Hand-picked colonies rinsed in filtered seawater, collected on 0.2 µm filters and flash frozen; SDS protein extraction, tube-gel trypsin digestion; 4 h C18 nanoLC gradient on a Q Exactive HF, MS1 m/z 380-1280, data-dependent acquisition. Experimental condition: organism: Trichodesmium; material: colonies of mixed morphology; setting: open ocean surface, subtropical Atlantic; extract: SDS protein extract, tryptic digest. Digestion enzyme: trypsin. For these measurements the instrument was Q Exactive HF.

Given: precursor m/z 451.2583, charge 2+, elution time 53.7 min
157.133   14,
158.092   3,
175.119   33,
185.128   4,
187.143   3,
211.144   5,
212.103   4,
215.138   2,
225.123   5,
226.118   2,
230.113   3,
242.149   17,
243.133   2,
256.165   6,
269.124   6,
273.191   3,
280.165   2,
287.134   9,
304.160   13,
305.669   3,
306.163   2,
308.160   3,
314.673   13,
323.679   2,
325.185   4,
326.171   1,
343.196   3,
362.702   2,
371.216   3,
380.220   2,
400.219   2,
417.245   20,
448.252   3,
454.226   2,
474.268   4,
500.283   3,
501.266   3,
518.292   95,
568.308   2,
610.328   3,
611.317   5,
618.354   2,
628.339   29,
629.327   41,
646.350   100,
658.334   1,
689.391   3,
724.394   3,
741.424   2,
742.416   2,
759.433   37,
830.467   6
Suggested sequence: AAIQTIER (99%)
Modifications: none
Precursor mass error: -0.9 ppm
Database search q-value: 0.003
Measured neutral mass: 900.502 Da
Termini: one end was not made by the enzyme
Residues the ladder does not order: none
Fragment annotation: 157.133 internal AI-CO | 158.092 y1-NH3 | 175.119 y1 | 185.128 internal AI | 187.143 internal TI-CO | 212.103 internal QT-H2O | 215.138 internal TI | 225.123 internal IE-H2O | 230.113 internal QT | 242.149 internal IQ | 243.133 internal IE | 256.165 b3 | 287.134 y2-NH3 | 304.160 y2 | 314.673 y5-H2O++ | 323.679 y5++ | 325.185 internal IQT-H2O | 343.196 internal IQT | 371.216 y6-H2O++ | 380.220 y6++ | 400.219 y3-NH3 | 417.245 y3 | 500.283 y4-H2O | 501.266 y4-NH3 | 518.292 y4 | 628.339 y5-H2O | 629.327 y5-NH3 | 646.350 y5 | 741.424 y6-H2O | 759.433 y6 | 830.467 y7